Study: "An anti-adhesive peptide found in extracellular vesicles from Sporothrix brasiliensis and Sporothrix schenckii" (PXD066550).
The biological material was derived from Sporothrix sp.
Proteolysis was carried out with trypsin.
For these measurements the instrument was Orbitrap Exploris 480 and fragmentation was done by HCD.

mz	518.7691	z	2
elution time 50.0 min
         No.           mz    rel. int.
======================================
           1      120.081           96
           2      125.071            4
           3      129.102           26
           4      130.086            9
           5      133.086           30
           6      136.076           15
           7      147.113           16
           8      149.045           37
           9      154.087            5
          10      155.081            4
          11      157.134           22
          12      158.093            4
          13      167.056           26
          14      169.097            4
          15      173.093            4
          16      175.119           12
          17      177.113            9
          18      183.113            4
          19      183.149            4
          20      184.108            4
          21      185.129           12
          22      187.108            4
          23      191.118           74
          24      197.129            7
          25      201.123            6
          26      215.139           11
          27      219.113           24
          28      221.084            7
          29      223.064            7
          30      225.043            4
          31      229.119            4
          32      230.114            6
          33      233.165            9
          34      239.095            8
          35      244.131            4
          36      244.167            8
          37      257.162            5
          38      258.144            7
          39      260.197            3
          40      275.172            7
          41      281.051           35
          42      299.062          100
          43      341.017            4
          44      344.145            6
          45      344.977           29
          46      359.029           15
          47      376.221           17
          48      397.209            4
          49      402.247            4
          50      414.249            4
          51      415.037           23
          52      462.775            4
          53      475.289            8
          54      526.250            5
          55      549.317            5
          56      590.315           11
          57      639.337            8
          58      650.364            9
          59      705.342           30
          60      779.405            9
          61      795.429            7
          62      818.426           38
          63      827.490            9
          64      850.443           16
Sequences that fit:
* AFLDDVTQK | 99%
Modified residues: none | Elemental formula: C46H73N11O16 | Calculated monoisotopic mass: 1035.5237 Da | Bonds covered: 7 of 8 | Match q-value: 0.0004 | Stretches of unproven order: A1-F2
Interpreted peaks:
ion	m/z
immonium F	120.08
y1-18	129.10
y1-17	130.09
y1	147.11
a2	191.12
b2	219.11
y2-18	257.16
y2-17	258.14
y2	275.17
int. LDD	344.15
y3	376.22
y4	475.29
y5	590.32
y6	705.34
y7	818.43